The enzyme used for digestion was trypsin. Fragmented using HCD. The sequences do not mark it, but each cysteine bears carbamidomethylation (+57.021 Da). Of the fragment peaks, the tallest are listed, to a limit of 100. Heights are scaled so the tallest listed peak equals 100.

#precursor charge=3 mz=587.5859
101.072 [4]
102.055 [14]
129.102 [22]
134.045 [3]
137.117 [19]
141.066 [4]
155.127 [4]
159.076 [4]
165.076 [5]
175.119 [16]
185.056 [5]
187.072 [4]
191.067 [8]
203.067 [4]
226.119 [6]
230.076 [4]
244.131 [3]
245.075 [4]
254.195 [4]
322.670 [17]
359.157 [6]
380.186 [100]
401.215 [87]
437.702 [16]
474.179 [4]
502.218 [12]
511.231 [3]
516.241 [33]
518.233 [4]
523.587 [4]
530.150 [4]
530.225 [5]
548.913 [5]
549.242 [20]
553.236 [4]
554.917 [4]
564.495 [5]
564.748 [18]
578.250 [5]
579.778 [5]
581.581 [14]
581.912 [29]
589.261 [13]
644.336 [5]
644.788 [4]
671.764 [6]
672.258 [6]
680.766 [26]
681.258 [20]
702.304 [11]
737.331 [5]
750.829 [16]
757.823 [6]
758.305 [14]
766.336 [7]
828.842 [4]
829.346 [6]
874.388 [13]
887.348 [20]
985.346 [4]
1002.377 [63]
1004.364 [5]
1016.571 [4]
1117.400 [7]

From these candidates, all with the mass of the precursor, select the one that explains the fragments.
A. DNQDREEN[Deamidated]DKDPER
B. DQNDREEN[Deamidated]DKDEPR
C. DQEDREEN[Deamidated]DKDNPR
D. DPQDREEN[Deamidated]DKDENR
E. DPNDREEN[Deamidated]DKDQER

A.

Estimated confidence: 99%
Labelled peaks:
175.119 → y1 +R
401.215 → y3 +PE
516.241 → y4 +D
644.336 → y5 +K
322.670 → y5++
380.186 → y6++ +D
874.388 → y7 +N[Deamidated]
437.702 → y7++
502.218 → y8++ +E
644.788 → y10++ +RE
702.304 → y11++ +D
766.336 → y12++ +Q
549.242 → y13+++ +N
230.076 → b2 +DN
758.305 → b6
887.348 → b7 +E
1002.377 → b8 +N[Deamidated]
1117.400 → b9 +D
680.766 → b11++ +KD
757.823 → y12-NH3++
985.346 → b8-NH3
671.764 → b11-H2O++
672.258 → b11-NH3++
581.581 → precursor-H2O+++
581.912 → precursor-NH3+++
244.131 → DK internal
245.075 → EN[Deamidated] internal
359.157 → N[Deamidated]DK internal
101.072 → imm(Q)
102.055 → imm(E)